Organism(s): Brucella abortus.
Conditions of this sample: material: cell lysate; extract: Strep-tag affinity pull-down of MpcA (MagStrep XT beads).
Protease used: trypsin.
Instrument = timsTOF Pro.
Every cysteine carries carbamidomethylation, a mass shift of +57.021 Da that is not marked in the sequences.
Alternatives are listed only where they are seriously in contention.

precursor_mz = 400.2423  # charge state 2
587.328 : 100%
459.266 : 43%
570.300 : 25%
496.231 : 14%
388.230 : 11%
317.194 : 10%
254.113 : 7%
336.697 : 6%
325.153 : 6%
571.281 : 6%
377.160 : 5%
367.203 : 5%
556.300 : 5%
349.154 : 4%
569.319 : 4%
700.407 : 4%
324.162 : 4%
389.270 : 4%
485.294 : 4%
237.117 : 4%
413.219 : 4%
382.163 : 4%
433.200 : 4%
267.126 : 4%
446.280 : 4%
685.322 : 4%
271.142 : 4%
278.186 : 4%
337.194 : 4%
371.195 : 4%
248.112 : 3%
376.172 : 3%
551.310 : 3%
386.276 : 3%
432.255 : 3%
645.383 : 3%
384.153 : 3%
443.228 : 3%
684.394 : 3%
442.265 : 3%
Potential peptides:
* VIQAAAAR: 0.99
Mods: none; Calculated mass: 798.4712 Da; Precursor error: -1.4 ppm; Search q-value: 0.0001; Protein's organism: Brucella abortus; Residues whose order the peaks leave open: A6-R8
Labelled peaks:
587.328  y6
459.266  y5
570.300  y6-NH3
388.230  y4
317.194  y3
700.407  y7
271.142  int. QAA